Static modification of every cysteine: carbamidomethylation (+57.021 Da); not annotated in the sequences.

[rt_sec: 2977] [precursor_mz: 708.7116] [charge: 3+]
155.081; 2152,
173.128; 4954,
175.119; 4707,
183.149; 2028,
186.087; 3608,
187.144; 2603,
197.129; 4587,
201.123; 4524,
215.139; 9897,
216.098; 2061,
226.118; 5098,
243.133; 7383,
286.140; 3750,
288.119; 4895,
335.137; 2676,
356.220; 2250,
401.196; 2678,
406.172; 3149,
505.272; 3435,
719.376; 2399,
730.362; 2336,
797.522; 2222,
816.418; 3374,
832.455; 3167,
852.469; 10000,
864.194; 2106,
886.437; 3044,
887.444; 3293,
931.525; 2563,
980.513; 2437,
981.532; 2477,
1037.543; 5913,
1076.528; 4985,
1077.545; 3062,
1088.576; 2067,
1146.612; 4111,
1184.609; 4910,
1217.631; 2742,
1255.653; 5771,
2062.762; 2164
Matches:
1) LTADVAGQLAFGQPLHTQTR (0.90)
Elemental formula: C93H150N28O29
Calculated mass: 2123.1124 Da
Share of listed intensity explained: 43%
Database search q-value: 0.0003
From protein: Isotrichodermin C-15 hydroxylase (MMYC01_203807, A0A175W837)
Protein's organism: Madurella mycetomatis
Observed mass: 2123.113 Da
Fragment assignments: 175.119 = y1; 505.272 = y4; 852.469 = y7; 980.513 = y8; 1037.543 = y9; 1184.609 = y10; 1255.653 = y11; 215.139 = b2; 401.196 = b4; 197.129 = b2-H2O; 187.144 = a2; 286.140 = internal ADV; 288.119 = internal TAD

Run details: Sample from Madurella mycetomatis. Madurella mycetomatis grain formation was studied in a Galleria mellonella larval infection model by transcriptomics. enzyme=trypsin. The instrument was Q Exactive, and the fragmentation method was HCD.